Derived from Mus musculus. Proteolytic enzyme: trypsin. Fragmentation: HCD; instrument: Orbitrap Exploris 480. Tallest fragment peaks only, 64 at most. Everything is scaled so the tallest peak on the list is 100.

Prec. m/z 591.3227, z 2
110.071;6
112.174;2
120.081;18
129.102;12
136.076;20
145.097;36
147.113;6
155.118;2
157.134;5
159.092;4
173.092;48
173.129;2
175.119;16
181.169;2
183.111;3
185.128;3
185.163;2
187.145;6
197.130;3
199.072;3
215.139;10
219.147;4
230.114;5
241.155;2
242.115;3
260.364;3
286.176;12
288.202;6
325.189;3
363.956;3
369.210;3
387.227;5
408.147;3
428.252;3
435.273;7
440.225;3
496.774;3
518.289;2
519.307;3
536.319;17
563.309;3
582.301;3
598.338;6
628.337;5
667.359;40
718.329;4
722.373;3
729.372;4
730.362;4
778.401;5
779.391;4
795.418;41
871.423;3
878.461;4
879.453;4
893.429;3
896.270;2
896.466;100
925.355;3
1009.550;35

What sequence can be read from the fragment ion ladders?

The 2+ precursor at m/z 591.3227 corresponds to a neutral mass of 1180.631 Da.

Series: y; read from: C-terminus; start: water plus a proton (19.018):
y1 175.119: +156.101 = R
y2 288.202: +113.083 = L/I
y3 435.273: +147.071 = F
y4 536.319: +101.046 = T
y5 667.359: +131.040 = M
y6 795.418: +128.059 = Q
y7 896.466: +101.048 = T
y8 1009.550: +113.084 = L/I
Gap between the last y ion and the whole peptide (MH+): 172.09 = a gap that fits A + T (order open)

We read the b series from the N-terminus, starting from a proton (1.007):
b2 173.092: +172.085 = a gap that fits A + T (order open)
b3 286.176: +113.084 = L/I
b4 387.227: +101.051 = T

Result: [172.085]LTQMTFLR, incomplete where a mass is shown. L stands for leucine or isoleucine, which have the same mass.

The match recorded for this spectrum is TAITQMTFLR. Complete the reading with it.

TA accounts for the 172.085 gap (calc. 172.085).
Total: 1180.627 Da calculated, 1180.631 Da from the precursor.

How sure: 0.99
Peak assignments: 175.119 is y1; 288.202 is y2; 435.273 is y3; 536.319 is y4; 667.359 is y5; 795.418 is y6; 896.466 is y7; 1009.550 is y8; 173.092 is b2; 286.176 is b3; 387.227 is b4; 878.461 is y7-H2O; 440.225 is y7-NH3(2+); 369.210 is b4-H2O; 145.097 is a2; 157.134 is internal AI-CO; 185.128 is internal AI; 187.145 is internal IT-CO; 197.130 is internal IT-H2O; 215.139 is internal IT; 230.114 is internal TQ; 120.081 is imm F